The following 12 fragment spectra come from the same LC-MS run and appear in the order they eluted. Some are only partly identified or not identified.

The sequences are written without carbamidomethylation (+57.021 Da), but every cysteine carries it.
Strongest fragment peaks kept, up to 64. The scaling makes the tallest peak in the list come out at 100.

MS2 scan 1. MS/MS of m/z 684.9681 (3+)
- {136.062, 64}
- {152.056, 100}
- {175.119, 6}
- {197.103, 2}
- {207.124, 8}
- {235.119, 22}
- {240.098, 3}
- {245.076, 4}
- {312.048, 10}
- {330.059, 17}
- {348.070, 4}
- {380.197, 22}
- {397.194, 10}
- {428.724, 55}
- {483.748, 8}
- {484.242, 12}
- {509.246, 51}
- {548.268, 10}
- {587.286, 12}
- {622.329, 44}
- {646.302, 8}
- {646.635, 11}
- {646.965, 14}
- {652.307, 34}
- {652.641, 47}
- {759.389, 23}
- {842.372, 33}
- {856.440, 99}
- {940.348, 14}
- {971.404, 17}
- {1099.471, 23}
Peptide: GRNSATS[Phospho]ADEQPHIGNYR
Estimated probability: 75%
Alternative assignments: GRNS[Phospho]ATSADEQPHIGNYR (prob. 10%); another sequence or form (prob. 15%)
The doubt is over which residue is modified.
Precursor neutral mass: 2051.882 Da
Assignments (first sequence):
- {136.062, 64} "unknown"
- {152.056, 100} "unknown"
- {175.119, 6} "y1"
- {197.103, 2} "b2-NH3"
- {207.124, 8} "internal PH-CO"
- {235.119, 22} "internal PH"
- {240.098, 3} "unknown"
- {245.076, 4} "internal DE"
- {312.048, 10} "unknown"
- {330.059, 17} "unknown"
- {348.070, 4} "unknown"
- {380.197, 22} "y6^2+"
- {397.194, 10} "b4-H2O"
- {428.724, 55} "y7^2+"
- {483.748, 8} "unknown"
- {484.242, 12} "y8-NH3^2+"
- {509.246, 51} "y4"
- {548.268, 10} "y9-H2O^2+"
- {587.286, 12} "b6"
- {622.329, 44} "y5"
- {646.302, 8} "unknown"
- {646.635, 11} "unknown"
- {646.965, 14} "unknown"
- {652.307, 34} "precursor-H3PO4^3+"
- {652.641, 47} "precursor-H3PO4^3+ isotope"
- {759.389, 23} "y6"
- {842.372, 33} "b9-H3PO4"
- {856.440, 99} "y7"
- {940.348, 14} "b9"
- {971.404, 17} "unknown"
- {1099.471, 23} "b11-H3PO4"

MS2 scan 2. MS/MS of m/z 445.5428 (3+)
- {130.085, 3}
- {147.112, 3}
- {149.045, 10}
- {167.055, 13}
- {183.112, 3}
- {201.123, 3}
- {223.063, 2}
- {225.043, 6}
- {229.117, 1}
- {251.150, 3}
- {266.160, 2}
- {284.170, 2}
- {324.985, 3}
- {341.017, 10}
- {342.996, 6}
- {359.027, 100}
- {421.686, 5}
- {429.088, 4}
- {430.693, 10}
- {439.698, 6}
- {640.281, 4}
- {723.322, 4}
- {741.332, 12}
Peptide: LDDLHTLY[Phospho]HK
Estimated probability: 98%
Monoisotopic mass: 1333.6068 Da; Matched intensity: 24%; Bond coverage: 6 of 9; Precursor neutral mass: 1333.607 Da
Assignments:
- {130.085, 3} "y1-NH3"
- {147.112, 3} "y1"
- {149.045, 10} "unknown"
- {167.055, 13} "unknown"
- {183.112, 3} "unknown"
- {201.123, 3} "a2"
- {223.063, 2} "unknown"
- {225.043, 6} "unknown"
- {229.117, 1} "b2"
- {251.150, 3} "unknown"
- {266.160, 2} "y2-H2O"
- {284.170, 2} "y2"
- {324.985, 3} "unknown"
- {341.017, 10} "unknown"
- {342.996, 6} "unknown"
- {359.027, 100} "unknown"
- {421.686, 5} "unknown"
- {429.088, 4} "unknown"
- {430.693, 10} "y6-H2O^2+"
- {439.698, 6} "y6^2+"
- {640.281, 4} "y4"
- {723.322, 4} "y5-H2O"
- {741.332, 12} "y5"

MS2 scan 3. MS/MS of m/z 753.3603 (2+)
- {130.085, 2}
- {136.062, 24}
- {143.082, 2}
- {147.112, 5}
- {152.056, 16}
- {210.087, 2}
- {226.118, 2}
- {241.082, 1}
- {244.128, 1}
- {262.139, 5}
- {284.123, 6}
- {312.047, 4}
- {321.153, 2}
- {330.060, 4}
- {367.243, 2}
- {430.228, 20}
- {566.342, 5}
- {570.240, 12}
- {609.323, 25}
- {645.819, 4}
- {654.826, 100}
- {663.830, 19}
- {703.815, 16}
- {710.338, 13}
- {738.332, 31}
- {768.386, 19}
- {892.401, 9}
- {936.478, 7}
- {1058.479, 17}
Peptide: Y[Phospho]RGLPAPGPSPADK
Estimated probability: 90%
Monoisotopic mass: 1504.7075 Da; Matched intensity: 40%; Bond coverage: 6 of 13; Precursor neutral mass: 1504.706 Da
Assignments:
- {130.085, 2} "y1-NH3"
- {136.062, 24} "unknown"
- {143.082, 2} "unknown"
- {147.112, 5} "y1"
- {152.056, 16} "unknown"
- {210.087, 2} "unknown"
- {226.118, 2} "internal APG"
- {241.082, 1} "unknown"
- {244.128, 1} "y2-H2O"
- {262.139, 5} "y2"
- {284.123, 6} "internal PAD"
- {312.047, 4} "unknown"
- {321.153, 2} "unknown"
- {330.060, 4} "unknown"
- {367.243, 2} "unknown"
- {430.228, 20} "y4"
- {566.342, 5} "unknown"
- {570.240, 12} "b4"
- {609.323, 25} "unknown"
- {645.819, 4} "unknown"
- {654.826, 100} "unknown"
- {663.830, 19} "unknown"
- {703.815, 16} "unknown"
- {710.338, 13} "a6"
- {738.332, 31} "b6"
- {768.386, 19} "y8"
- {892.401, 9} "b8"
- {936.478, 7} "y10"
- {1058.479, 17} "b10-H2O"

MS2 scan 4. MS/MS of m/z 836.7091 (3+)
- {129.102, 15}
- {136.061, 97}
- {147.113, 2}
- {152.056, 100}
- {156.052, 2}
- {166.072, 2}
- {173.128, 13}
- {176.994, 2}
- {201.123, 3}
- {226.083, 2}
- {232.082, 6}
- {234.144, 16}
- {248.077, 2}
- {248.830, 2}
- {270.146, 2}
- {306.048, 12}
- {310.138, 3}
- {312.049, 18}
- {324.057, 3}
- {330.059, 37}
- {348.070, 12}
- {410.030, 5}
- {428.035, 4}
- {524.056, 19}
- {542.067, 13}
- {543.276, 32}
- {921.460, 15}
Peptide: SLS[Phospho]TDTSRQESDTVSYKPPDSK
Estimated probability: 30%
Alternative assignments: SLSTDTSRQES[Phospho]DTVSYKPPDSK (prob. 20%); SLSTDTS[Phospho]RQESDTVSYKPPDSK (prob. 15%); SLST[Phospho]DTSRQESDTVSYKPPDSK (prob. 10%); another sequence or form (prob. 25%)
The doubt is over which residue is modified.
Precursor neutral mass: 2507.105 Da
Assignments (first sequence):
- {129.102, 15} "y1-H2O"
- {136.061, 97} "unknown"
- {147.113, 2} "y1"
- {152.056, 100} "unknown"
- {156.052, 2} "unknown"
- {166.072, 2} "unknown"
- {173.128, 13} "a2"
- {176.994, 2} "unknown"
- {201.123, 3} "b2"
- {226.083, 2} "unknown"
- {232.082, 6} "unknown"
- {234.144, 16} "y2"
- {248.077, 2} "unknown"
- {248.830, 2} "unknown"
- {270.146, 2} "b3-H3PO4"
- {306.048, 12} "unknown"
- {310.138, 3} "unknown"
- {312.049, 18} "unknown"
- {324.057, 3} "unknown"
- {330.059, 37} "unknown"
- {348.070, 12} "unknown"
- {410.030, 5} "unknown"
- {428.035, 4} "unknown"
- {524.056, 19} "unknown"
- {542.067, 13} "unknown"
- {543.276, 32} "y5"
- {921.460, 15} "y8"

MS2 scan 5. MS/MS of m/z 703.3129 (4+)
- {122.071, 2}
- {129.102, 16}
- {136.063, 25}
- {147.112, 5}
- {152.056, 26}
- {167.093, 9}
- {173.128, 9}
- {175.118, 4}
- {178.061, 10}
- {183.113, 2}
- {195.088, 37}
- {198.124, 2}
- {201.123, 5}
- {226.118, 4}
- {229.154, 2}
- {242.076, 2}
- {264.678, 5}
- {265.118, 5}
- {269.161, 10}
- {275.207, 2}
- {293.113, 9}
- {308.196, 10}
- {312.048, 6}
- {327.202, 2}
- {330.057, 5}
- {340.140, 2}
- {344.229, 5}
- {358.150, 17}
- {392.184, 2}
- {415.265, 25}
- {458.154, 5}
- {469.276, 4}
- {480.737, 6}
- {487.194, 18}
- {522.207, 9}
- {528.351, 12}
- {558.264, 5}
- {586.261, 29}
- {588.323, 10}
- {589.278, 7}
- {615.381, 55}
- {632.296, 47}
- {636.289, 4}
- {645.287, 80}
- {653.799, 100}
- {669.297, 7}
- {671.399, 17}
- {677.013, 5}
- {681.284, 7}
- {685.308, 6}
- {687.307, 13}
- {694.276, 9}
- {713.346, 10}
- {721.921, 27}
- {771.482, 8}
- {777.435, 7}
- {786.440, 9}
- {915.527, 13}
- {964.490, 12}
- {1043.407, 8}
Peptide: GHYEVTGS[Phospho]DDETGKLQGSGVSLAS[Phospho]KK
Estimated probability: 90%
Alternative assignments: GHYEVT[Phospho]GSDDETGKLQGSGVSLAS[Phospho]KK (prob. 5%)
The doubt is over which residue is modified.
Monoisotopic mass: 2809.2209 Da; Matched intensity: 48%; Bond coverage: 7 of 25; Precursor neutral mass: 2809.222 Da
Assignments (first sequence):
- {122.071, 2} "unknown"
- {129.102, 16} "y1-H2O"
- {136.063, 25} "unknown"
- {147.112, 5} "y1"
- {152.056, 26} "unknown"
- {167.093, 9} "a2"
- {173.128, 9} "internal VT-CO"
- {175.118, 4} "unknown"
- {178.061, 10} "unknown"
- {183.113, 2} "internal VT-H2O"
- {195.088, 37} "b2"
- {198.124, 2} "unknown"
- {201.123, 5} "internal VT"
- {226.118, 4} "unknown"
- {229.154, 2} "unknown"
- {242.076, 2} "unknown"
- {264.678, 5} "y5-H3PO4^2+"
- {265.118, 5} "internal YE-CO"
- {269.161, 10} "unknown"
- {275.207, 2} "y2"
- {293.113, 9} "internal YE"
- {308.196, 10} "y6-H3PO4^2+"
- {312.048, 6} "unknown"
- {327.202, 2} "unknown"
- {330.057, 5} "unknown"
- {340.140, 2} "b3-H2O"
- {344.229, 5} "y3-H3PO4"
- {358.150, 17} "b3"
- {392.184, 2} "internal YEV"
- {415.265, 25} "y4-H3PO4"
- {458.154, 5} "unknown"
- {469.276, 4} "unknown"
- {480.737, 6} "unknown"
- {487.194, 18} "b4"
- {522.207, 9} "b10-H3PO4^2+"
- {528.351, 12} "y5-H3PO4"
- {558.264, 5} "a5"
- {586.261, 29} "b5"
- {588.323, 10} "unknown"
- {589.278, 7} "unknown"
- {615.381, 55} "y6-H3PO4"
- {632.296, 47} "unknown"
- {636.289, 4} "unknown"
- {645.287, 80} "unknown"
- {653.799, 100} "unknown"
- {669.297, 7} "b6-H2O"
- {671.399, 17} "y14-H3PO4^2+"
- {677.013, 5} "unknown"
- {681.284, 7} "unknown"
- {685.308, 6} "unknown"
- {687.307, 13} "b6"
- {694.276, 9} "unknown"
- {713.346, 10} "unknown"
- {721.921, 27} "y15-H3PO4^2+"
- {771.482, 8} "unknown"
- {777.435, 7} "unknown"
- {786.440, 9} "y16-H3PO4^2+"
- {915.527, 13} "y10-H3PO4"
- {964.490, 12} "unknown"
- {1043.407, 8} "b10-H3PO4"

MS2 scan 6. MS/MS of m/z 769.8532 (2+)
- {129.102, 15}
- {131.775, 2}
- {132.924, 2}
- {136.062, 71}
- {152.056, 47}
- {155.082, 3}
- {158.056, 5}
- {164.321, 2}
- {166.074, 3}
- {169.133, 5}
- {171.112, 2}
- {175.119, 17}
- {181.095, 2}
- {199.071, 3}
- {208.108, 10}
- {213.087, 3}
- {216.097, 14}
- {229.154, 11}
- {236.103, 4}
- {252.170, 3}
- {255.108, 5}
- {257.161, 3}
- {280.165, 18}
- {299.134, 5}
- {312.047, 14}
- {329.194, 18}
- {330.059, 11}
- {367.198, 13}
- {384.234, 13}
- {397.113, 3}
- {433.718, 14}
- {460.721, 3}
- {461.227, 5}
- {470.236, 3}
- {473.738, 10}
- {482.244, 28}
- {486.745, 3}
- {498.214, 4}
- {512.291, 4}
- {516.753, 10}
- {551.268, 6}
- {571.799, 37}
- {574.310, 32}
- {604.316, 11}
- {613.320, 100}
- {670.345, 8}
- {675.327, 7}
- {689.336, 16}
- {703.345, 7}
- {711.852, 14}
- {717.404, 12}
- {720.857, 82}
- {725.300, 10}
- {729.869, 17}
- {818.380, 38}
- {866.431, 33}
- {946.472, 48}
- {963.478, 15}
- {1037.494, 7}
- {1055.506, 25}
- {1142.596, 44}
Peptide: TNT[Phospho]PVKEDWNVR
Estimated probability: 99%
Monoisotopic mass: 1537.6926 Da; Matched intensity: 47%; Bond coverage: 7 of 11; Precursor neutral mass: 1537.692 Da
Assignments:
- {129.102, 15} "unknown"
- {131.775, 2} "unknown"
- {132.924, 2} "unknown"
- {136.062, 71} "unknown"
- {152.056, 47} "unknown"
- {155.082, 3} "unknown"
- {158.056, 5} "unknown"
- {164.321, 2} "unknown"
- {166.074, 3} "unknown"
- {169.133, 5} "unknown"
- {171.112, 2} "unknown"
- {175.119, 17} "y1"
- {181.095, 2} "unknown"
- {199.071, 3} "b2-NH3"
- {208.108, 10} "unknown"
- {213.087, 3} "unknown"
- {216.097, 14} "b2"
- {229.154, 11} "unknown"
- {236.103, 4} "unknown"
- {252.170, 3} "unknown"
- {255.108, 5} "unknown"
- {257.161, 3} "y2-NH3"
- {280.165, 18} "unknown"
- {299.134, 5} "b3-H3PO4"
- {312.047, 14} "unknown"
- {329.194, 18} "unknown"
- {330.059, 11} "unknown"
- {367.198, 13} "unknown"
- {384.234, 13} "unknown"
- {397.113, 3} "b3"
- {433.718, 14} "unknown"
- {460.721, 3} "unknown"
- {461.227, 5} "unknown"
- {470.236, 3} "unknown"
- {473.738, 10} "y7^2+"
- {482.244, 28} "unknown"
- {486.745, 3} "unknown"
- {498.214, 4} "unknown"
- {512.291, 4} "unknown"
- {516.753, 10} "unknown"
- {551.268, 6} "unknown"
- {571.799, 37} "y9^2+"
- {574.310, 32} "y4"
- {604.316, 11} "unknown"
- {613.320, 100} "y10-H3PO4^2+"
- {670.345, 8} "y11-H3PO4^2+"
- {675.327, 7} "unknown"
- {689.336, 16} "y5"
- {703.345, 7} "unknown"
- {711.852, 14} "unknown"
- {717.404, 12} "unknown"
- {720.857, 82} "precursor-H3PO4^2+"
- {725.300, 10} "unknown"
- {729.869, 17} "unknown"
- {818.380, 38} "y6"
- {866.431, 33} "unknown"
- {946.472, 48} "y7"
- {963.478, 15} "unknown"
- {1037.494, 7} "unknown"
- {1055.506, 25} "unknown"
- {1142.596, 44} "y9"

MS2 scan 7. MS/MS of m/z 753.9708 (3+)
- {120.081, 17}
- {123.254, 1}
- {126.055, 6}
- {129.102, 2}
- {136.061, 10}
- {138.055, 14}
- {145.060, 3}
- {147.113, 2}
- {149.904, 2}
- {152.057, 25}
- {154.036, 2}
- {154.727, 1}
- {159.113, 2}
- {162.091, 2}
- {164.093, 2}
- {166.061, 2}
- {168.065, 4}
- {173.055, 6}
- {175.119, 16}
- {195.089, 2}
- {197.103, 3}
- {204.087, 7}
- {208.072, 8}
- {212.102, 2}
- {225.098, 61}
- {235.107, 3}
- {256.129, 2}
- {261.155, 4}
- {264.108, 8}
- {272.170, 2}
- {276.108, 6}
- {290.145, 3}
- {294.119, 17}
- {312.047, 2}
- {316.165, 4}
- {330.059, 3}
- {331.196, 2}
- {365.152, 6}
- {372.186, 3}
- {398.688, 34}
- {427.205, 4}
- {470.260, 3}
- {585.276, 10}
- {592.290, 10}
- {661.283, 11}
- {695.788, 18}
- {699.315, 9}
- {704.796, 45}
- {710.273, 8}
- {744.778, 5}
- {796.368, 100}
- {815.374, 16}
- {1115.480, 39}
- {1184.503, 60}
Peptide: FSVCGSSQES[Phospho]DSLPNSAHDR
Estimated probability: 35%
Alternative assignments: FSVCGSSQESDS[Phospho]LPNSAHDR (prob. 30%); FSVCGS[Phospho]SQESDSLPNSAHDR (prob. 10%); FSVCGSS[Phospho]QESDSLPNSAHDR (prob. 10%); another sequence or form (prob. 15%)
The doubt is over which residue is modified.
Precursor neutral mass: 2258.891 Da
Assignments (first sequence):
- {120.081, 17} "imm. F"
- {123.254, 1} "unknown"
- {126.055, 6} "unknown"
- {129.102, 2} "unknown"
- {136.061, 10} "unknown"
- {138.055, 14} "unknown"
- {145.060, 3} "unknown"
- {147.113, 2} "unknown"
- {149.904, 2} "unknown"
- {152.057, 25} "unknown"
- {154.036, 2} "unknown"
- {154.727, 1} "unknown"
- {159.113, 2} "unknown"
- {162.091, 2} "unknown"
- {164.093, 2} "unknown"
- {166.061, 2} "unknown"
- {168.065, 4} "unknown"
- {173.055, 6} "unknown"
- {175.119, 16} "y1"
- {195.089, 2} "unknown"
- {197.103, 3} "unknown"
- {204.087, 7} "unknown"
- {208.072, 8} "unknown"
- {212.102, 2} "unknown"
- {225.098, 61} "unknown"
- {235.107, 3} "b2"
- {256.129, 2} "unknown"
- {261.155, 4} "unknown"
- {264.108, 8} "unknown"
- {272.170, 2} "unknown"
- {276.108, 6} "unknown"
- {290.145, 3} "y2"
- {294.119, 17} "unknown"
- {312.047, 2} "unknown"
- {316.165, 4} "b3-H2O"
- {330.059, 3} "unknown"
- {331.196, 2} "unknown"
- {365.152, 6} "unknown"
- {372.186, 3} "unknown"
- {398.688, 34} "y7^2+"
- {427.205, 4} "y3"
- {470.260, 3} "unknown"
- {585.276, 10} "y5"
- {592.290, 10} "unknown"
- {661.283, 11} "unknown"
- {695.788, 18} "unknown"
- {699.315, 9} "y6"
- {704.796, 45} "unknown"
- {710.273, 8} "unknown"
- {744.778, 5} "unknown"
- {796.368, 100} "y7"
- {815.374, 16} "unknown"
- {1115.480, 39} "unknown"
- {1184.503, 60} "unknown"

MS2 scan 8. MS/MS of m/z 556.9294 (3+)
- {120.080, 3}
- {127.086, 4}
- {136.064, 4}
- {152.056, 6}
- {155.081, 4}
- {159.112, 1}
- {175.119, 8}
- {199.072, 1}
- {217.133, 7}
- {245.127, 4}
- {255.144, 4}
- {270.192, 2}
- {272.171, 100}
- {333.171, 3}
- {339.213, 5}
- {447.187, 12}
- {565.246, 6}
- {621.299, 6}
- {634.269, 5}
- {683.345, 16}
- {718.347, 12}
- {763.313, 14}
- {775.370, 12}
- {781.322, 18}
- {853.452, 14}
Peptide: RIS[Phospho]GASELGPFSDPR
Estimated probability: 99%
Monoisotopic mass: 1667.7668 Da; Matched intensity: 94%; Bond coverage: 8 of 14; Precursor neutral mass: 1667.766 Da
Assignments:
- {120.080, 3} "imm. F"
- {127.086, 4} "b2-NH3^2+"
- {136.064, 4} "unknown"
- {152.056, 6} "unknown"
- {155.081, 4} "internal GP"
- {159.112, 1} "unknown"
- {175.119, 8} "y1"
- {199.072, 1} "unknown"
- {217.133, 7} "internal PF-CO"
- {245.127, 4} "internal PF"
- {255.144, 4} "y2-NH3"
- {270.192, 2} "b2"
- {272.171, 100} "y2"
- {333.171, 3} "unknown"
- {339.213, 5} "b3-H3PO4"
- {447.187, 12} "internal PFSD"
- {565.246, 6} "b5"
- {621.299, 6} "y5"
- {634.269, 5} "b6-H2O"
- {683.345, 16} "b7-H3PO4"
- {718.347, 12} "y6"
- {763.313, 14} "b7-H2O"
- {775.370, 12} "y7"
- {781.322, 18} "b7"
- {853.452, 14} "b9-H3PO4"

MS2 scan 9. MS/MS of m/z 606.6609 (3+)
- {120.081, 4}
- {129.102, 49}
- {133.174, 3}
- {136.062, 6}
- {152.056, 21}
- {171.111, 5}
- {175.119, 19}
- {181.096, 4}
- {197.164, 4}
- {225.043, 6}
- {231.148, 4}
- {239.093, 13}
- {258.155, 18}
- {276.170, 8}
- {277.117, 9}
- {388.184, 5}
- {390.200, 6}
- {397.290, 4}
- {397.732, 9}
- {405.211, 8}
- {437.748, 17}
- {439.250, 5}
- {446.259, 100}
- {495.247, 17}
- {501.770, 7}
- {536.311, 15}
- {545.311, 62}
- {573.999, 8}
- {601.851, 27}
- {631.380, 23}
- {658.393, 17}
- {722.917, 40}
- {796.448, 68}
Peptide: KFELLPTPPLS[Phospho]PSRR
Estimated probability: 95%
Monoisotopic mass: 1816.9601 Da; Matched intensity: 73%; Bond coverage: 6 of 14; Precursor neutral mass: 1816.961 Da
Assignments:
- {120.081, 4} "imm. F"
- {129.102, 49} "unknown"
- {133.174, 3} "unknown"
- {136.062, 6} "unknown"
- {152.056, 21} "unknown"
- {171.111, 5} "unknown"
- {175.119, 19} "y1"
- {181.096, 4} "unknown"
- {197.164, 4} "unknown"
- {225.043, 6} "unknown"
- {231.148, 4} "unknown"
- {239.093, 13} "unknown"
- {258.155, 18} "y4^2+"
- {276.170, 8} "b2"
- {277.117, 9} "internal FE"
- {388.184, 5} "b3-NH3"
- {390.200, 6} "internal FEL"
- {397.290, 4} "unknown"
- {397.732, 9} "y7-H3PO4^2+"
- {405.211, 8} "b3"
- {437.748, 17} "unknown"
- {439.250, 5} "unknown"
- {446.259, 100} "y8-H3PO4^2+"
- {495.247, 17} "y8^2+"
- {501.770, 7} "unknown"
- {536.311, 15} "unknown"
- {545.311, 62} "y10-H3PO4^2+"
- {573.999, 8} "precursor-H3PO4^3+"
- {601.851, 27} "y11-H3PO4^2+"
- {631.380, 23} "b5"
- {658.393, 17} "y12-H3PO4^2+"
- {722.917, 40} "y13-H3PO4^2+"
- {796.448, 68} "y14-H3PO4^2+"

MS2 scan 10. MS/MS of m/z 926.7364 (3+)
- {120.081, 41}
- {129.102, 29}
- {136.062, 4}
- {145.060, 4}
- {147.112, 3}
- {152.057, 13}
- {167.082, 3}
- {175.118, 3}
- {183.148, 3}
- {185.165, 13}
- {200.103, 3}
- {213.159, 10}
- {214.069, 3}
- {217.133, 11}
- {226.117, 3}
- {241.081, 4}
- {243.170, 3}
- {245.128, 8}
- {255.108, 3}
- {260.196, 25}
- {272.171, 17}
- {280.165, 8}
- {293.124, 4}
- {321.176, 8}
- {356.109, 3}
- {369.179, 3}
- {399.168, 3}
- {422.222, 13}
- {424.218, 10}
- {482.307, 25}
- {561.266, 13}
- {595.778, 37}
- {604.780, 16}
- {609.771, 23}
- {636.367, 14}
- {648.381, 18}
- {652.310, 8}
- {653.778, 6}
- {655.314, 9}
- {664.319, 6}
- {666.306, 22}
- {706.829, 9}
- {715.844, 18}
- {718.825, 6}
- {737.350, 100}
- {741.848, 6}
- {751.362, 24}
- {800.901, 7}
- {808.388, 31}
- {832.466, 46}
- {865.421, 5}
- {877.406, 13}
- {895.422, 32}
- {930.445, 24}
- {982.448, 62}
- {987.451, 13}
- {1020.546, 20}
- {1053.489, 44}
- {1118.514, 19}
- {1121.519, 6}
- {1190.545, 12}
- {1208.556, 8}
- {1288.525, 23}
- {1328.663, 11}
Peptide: FPPPQELS[Phospho]QDSFGSQASSAPSMTSSK
Estimated probability: 85%
Alternative assignments: another sequence or form (prob. 15%)
Monoisotopic mass: 2777.1892 Da; Matched intensity: 45%; Bond coverage: 9 of 25; Precursor neutral mass: 2777.187 Da
Assignments:
- {120.081, 41} "imm. F"
- {129.102, 29} "y1-H2O"
- {136.062, 4} "unknown"
- {145.060, 4} "internal GS"
- {147.112, 3} "y1"
- {152.057, 13} "unknown"
- {167.082, 3} "unknown"
- {175.118, 3} "unknown"
- {183.148, 3} "unknown"
- {185.165, 13} "unknown"
- {200.103, 3} "internal QA"
- {213.159, 10} "unknown"
- {214.069, 3} "unknown"
- {217.133, 11} "a2"
- {226.117, 3} "internal PQ"
- {241.081, 4} "unknown"
- {243.170, 3} "unknown"
- {245.128, 8} "b2"
- {255.108, 3} "unknown"
- {260.196, 25} "unknown"
- {272.171, 17} "unknown"
- {280.165, 8} "unknown"
- {293.124, 4} "unknown"
- {321.176, 8} "y3"
- {356.109, 3} "unknown"
- {369.179, 3} "y7^2+"
- {399.168, 3} "unknown"
- {422.222, 13} "y4"
- {424.218, 10} "unknown"
- {482.307, 25} "unknown"
- {561.266, 13} "unknown"
- {595.778, 37} "unknown"
- {604.780, 16} "unknown"
- {609.771, 23} "unknown"
- {636.367, 14} "unknown"
- {648.381, 18} "unknown"
- {652.310, 8} "unknown"
- {653.778, 6} "unknown"
- {655.314, 9} "unknown"
- {664.319, 6} "unknown"
- {666.306, 22} "unknown"
- {706.829, 9} "unknown"
- {715.844, 18} "unknown"
- {718.825, 6} "unknown"
- {737.350, 100} "y7"
- {741.848, 6} "unknown"
- {751.362, 24} "unknown"
- {800.901, 7} "unknown"
- {808.388, 31} "y8"
- {832.466, 46} "unknown"
- {865.421, 5} "unknown"
- {877.406, 13} "y9-H2O"
- {895.422, 32} "y9"
- {930.445, 24} "unknown"
- {982.448, 62} "y10"
- {987.451, 13} "unknown"
- {1020.546, 20} "unknown"
- {1053.489, 44} "y11"
- {1118.514, 19} "unknown"
- {1121.519, 6} "b10-H3PO4"
- {1190.545, 12} "unknown"
- {1208.556, 8} "b11-H3PO4"
- {1288.525, 23} "b11-H2O"
- {1328.663, 11} "unknown"

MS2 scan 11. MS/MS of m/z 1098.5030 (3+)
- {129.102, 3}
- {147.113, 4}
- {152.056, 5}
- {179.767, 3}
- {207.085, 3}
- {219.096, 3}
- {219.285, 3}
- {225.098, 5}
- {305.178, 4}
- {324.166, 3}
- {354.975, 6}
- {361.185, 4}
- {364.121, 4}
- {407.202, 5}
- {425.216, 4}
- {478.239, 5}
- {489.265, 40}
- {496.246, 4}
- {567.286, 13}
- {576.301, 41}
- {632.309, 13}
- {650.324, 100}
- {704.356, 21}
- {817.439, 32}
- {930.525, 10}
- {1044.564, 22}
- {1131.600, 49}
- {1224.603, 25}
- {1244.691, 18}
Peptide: HSVTAAT[Phospho]PPPS[Phospho]PTSGESGDLLSNLLQSPSSAK
Estimated probability: 50%
Alternative assignments: HSVTAAT[Phospho]PPPSPTSGES[Phospho]GDLLSNLLQSPSSAK (prob. 15%); HSVTAAT[Phospho]PPPSPTS[Phospho]GESGDLLSNLLQSPSSAK (prob. 10%); HSVTAAT[Phospho]PPPSPT[Phospho]SGESGDLLSNLLQSPSSAK (prob. 5%); another sequence or form (prob. 20%)
The doubt is over which residue is modified.
Precursor neutral mass: 3292.487 Da
Assignments (first sequence):
- {129.102, 3} "y1-H2O"
- {147.113, 4} "y1"
- {152.056, 5} "unknown"
- {179.767, 3} "unknown"
- {207.085, 3} "b2-H2O"
- {219.096, 3} "unknown"
- {219.285, 3} "unknown"
- {225.098, 5} "b2"
- {305.178, 4} "y3"
- {324.166, 3} "b3"
- {354.975, 6} "unknown"
- {361.185, 4} "unknown"
- {364.121, 4} "unknown"
- {407.202, 5} "b4-H2O"
- {425.216, 4} "b4"
- {478.239, 5} "b5-H2O"
- {489.265, 40} "y5"
- {496.246, 4} "b5"
- {567.286, 13} "b6"
- {576.301, 41} "y6"
- {632.309, 13} "unknown"
- {650.324, 100} "b7-H3PO4"
- {704.356, 21} "y7"
- {817.439, 32} "y8"
- {930.525, 10} "y9"
- {1044.564, 22} "y10"
- {1131.600, 49} "y11"
- {1224.603, 25} "y25-H3PO4^2+"
- {1244.691, 18} "y12"

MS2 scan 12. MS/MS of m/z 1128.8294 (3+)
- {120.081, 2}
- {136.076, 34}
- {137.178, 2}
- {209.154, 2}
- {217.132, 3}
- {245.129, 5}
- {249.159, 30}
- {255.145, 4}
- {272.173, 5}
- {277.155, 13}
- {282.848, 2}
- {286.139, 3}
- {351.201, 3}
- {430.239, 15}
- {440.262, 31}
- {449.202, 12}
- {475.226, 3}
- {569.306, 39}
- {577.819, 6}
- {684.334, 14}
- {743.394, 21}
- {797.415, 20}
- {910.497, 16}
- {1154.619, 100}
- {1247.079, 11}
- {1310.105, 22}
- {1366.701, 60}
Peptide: YLGDAFGS[Phospho]PQTDHGFETDPDPFLLDEPAPR
Estimated probability: 70%
Alternative assignments: YLGDAFGSPQTDHGFET[Phospho]DPDPFLLDEPAPR (prob. 10%); YLGDAFGSPQT[Phospho]DHGFETDPDPFLLDEPAPR (prob. 10%)
The doubt is over which residue is modified.
Precursor neutral mass: 3383.466 Da
Assignments (first sequence):
- {120.081, 2} "imm. F"
- {136.076, 34} "imm. Y"
- {137.178, 2} "unknown"
- {209.154, 2} "unknown"
- {217.132, 3} "internal PF-CO"
- {245.129, 5} "internal PF"
- {249.159, 30} "a2"
- {255.145, 4} "y2-NH3"
- {272.173, 5} "y2"
- {277.155, 13} "b2"
- {282.848, 2} "unknown"
- {286.139, 3} "internal LGD"
- {351.201, 3} "unknown"
- {430.239, 15} "unknown"
- {440.262, 31} "y4"
- {449.202, 12} "b4"
- {475.226, 3} "unknown"
- {569.306, 39} "y5"
- {577.819, 6} "y10^2+"
- {684.334, 14} "y6"
- {743.394, 21} "unknown"
- {797.415, 20} "y7"
- {910.497, 16} "y8"
- {1154.619, 100} "y10"
- {1247.079, 11} "unknown"
- {1310.105, 22} "unknown"
- {1366.701, 60} "y12"

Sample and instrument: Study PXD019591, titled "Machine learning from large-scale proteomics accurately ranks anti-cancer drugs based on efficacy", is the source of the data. The sample was sourced from Homo sapiens. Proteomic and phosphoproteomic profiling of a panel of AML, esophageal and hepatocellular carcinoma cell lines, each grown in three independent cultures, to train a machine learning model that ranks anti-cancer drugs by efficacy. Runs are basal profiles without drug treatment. Conditions of this sample: material: cancer cell line. Peptides were generated by digestion with trypsin. MS/MS acquired on Q Exactive Plus.